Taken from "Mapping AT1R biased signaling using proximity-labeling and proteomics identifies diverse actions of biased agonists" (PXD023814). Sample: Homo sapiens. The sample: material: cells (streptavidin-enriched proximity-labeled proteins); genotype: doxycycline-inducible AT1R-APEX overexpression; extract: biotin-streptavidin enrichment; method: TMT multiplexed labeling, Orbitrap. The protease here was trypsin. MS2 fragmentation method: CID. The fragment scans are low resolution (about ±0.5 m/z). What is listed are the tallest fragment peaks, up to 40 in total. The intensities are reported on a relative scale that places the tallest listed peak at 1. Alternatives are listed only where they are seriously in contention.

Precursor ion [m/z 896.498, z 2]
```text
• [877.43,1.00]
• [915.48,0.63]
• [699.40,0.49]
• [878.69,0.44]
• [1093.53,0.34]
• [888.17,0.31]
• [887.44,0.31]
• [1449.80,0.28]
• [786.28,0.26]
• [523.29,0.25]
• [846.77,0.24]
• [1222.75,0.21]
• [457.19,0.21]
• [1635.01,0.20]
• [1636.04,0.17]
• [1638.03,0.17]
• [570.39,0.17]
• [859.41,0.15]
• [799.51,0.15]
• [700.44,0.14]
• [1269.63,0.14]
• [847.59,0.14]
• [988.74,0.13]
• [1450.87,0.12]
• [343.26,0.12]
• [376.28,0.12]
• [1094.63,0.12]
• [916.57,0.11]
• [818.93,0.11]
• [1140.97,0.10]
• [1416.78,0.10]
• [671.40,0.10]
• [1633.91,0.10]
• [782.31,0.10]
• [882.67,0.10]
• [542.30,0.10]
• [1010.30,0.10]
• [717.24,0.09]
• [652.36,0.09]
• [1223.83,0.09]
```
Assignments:
- 376.28: y1
- 523.29: y2
- 652.36: y3
- 877.43: y5
- 1093.53: y7
- 1222.75: y8
- 1449.80: y10
- 343.26: b1
- 457.19: b2
- 570.39: b3
- 699.40: b4
- 915.48: b6
- 1269.63: b9
- 1416.78: b10
- 859.41: y5-H2O
- 542.30: a3
- 671.40: a4
- 887.44: precursor-H2O++
- 700.44: b4 13C
- 916.57: b6 13C
- 1094.63: y7 13C
- 1223.83: y8 13C
- 1450.87: y10 13C
First choice: (tmt)-INLESEPQEFK(tmt)
Certainty: almost certain
Calculated monoisotopic mass: 1790.9820 Da
Explained intensity: 65%
Bonds covered: 8 of 10
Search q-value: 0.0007
Order not fixed by the main ion series: S5-E6, P7-Q8